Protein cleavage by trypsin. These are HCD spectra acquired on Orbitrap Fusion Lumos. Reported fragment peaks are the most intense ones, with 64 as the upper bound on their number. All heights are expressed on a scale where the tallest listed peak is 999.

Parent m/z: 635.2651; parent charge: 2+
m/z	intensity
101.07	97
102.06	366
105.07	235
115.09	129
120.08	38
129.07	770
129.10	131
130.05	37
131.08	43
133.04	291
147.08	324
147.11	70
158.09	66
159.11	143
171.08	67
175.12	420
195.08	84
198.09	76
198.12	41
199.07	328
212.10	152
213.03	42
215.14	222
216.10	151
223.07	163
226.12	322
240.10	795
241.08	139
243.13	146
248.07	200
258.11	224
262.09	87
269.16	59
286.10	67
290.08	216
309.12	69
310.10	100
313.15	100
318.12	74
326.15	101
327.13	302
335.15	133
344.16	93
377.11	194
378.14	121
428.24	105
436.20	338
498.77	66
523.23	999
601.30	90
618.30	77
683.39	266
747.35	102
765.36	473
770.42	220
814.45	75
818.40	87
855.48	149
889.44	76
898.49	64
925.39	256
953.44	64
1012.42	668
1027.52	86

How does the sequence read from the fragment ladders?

The precursor m/z of 635.2651 at charge 2+ translates to a neutral mass of 1268.516 Da.

y ions, from the C-terminus, starting at water plus a proton (19.018):
y1 175.12: +156.10 = R
y2 335.15: +160.03 = C(+57.02)
y3 436.20: +101.05 = T
y4 523.23: +87.03 = S
y6 765.36: +242.13 = a gap that may be E + L/I, or K + N (this step gives no order)
y7 925.39: +160.03 = C(+57.02)
y8 1012.42: +87.03 = S
From the final y ion to the full peptide (MH+): 257.10 = a gap that may be A + W, or C(+57.02) + P, or E + Q (this step gives no order)

These steps get as far as <gap 257.10>SC(cam)<gap 242.13>STC(cam)R, leaving the gaps open.

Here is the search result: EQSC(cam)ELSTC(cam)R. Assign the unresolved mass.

257.10 Da is EQ, whose residues add up to 257.101.
242.13 Da is EL, whose residues add up to 242.127.
Total: 1268.513 Da calculated, 1268.516 Da from the precursor.

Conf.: 99%
Labelled peaks: 101.07 [imm Q]; 102.06 [a1]; 133.04 [imm C(cam)]; 158.09 [y1-NH3]; 175.12 [y1]; 198.09 [int QS-H2O]; 215.14 [int EL-CO]; 216.10 [int QS]; 240.10 [b2-H2O]; 241.08 [b2-NH3]; 243.13 [int EL]; 248.07 [int SC(cam)]; 258.11 [b2]; 262.09 [int TC(cam)]; 290.08 [int C(cam)E]; 318.12 [y2-NH3]; 327.13 [b3-H2O]; 335.15 [y2]; 377.11 [int SC(cam)E]; 436.20 [y3]; 523.23 [y4]; 618.30 [y5-H2O]; 747.35 [y6-H2O]; 765.36 [y6]; 925.39 [y7]; 1012.42 [y8]